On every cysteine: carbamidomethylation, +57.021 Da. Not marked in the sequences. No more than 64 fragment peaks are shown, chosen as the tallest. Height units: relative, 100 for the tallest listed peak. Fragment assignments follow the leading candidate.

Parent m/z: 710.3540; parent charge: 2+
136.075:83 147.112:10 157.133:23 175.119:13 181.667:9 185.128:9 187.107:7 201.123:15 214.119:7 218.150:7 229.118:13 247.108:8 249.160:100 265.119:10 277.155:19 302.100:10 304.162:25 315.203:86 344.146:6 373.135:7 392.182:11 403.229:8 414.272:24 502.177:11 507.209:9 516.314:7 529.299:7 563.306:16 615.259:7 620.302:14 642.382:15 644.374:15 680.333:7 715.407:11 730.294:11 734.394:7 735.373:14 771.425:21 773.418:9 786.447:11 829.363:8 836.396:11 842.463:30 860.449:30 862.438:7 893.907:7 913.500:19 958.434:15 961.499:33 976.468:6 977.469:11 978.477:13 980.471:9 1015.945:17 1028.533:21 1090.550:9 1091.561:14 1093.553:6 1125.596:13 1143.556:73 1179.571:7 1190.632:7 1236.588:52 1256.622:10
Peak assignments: {"y1": 147.11, "y2": 218.15, "y3": 315.20, "y4": 414.27, "y5": 529.30, "y6": 642.38, "y7": 771.43, "y8": 842.46, "y9": 913.50, "y10": 1028.53, "y11": 1143.56, "b2": 277.16, "b3": 392.18, "b4": 507.21, "y2-17": 201.12, "a2": 249.16, "internal LD": 229.12, "internal DDA": 302.10, "internal LDD": 344.15, "internal DDAA": 373.14, "Imm-Y": 136.08}
Proposed peptide: YLDDAAELDVPAK
Confidence: confident, 99%
Mass error: +0.4 ppm; Intensity explained: 52%; Taxon: Mycobacterium tuberculosis; Precursor neutral mass: 1418.693 Da; Residues the ladder does not order: Y1-L2

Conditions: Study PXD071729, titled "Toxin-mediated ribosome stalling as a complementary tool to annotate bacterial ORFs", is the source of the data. The sample originates from Mycobacterium tuberculosis H37Rv. The digesting enzyme was trypsin. Source instrument: Orbitrap Eclipse.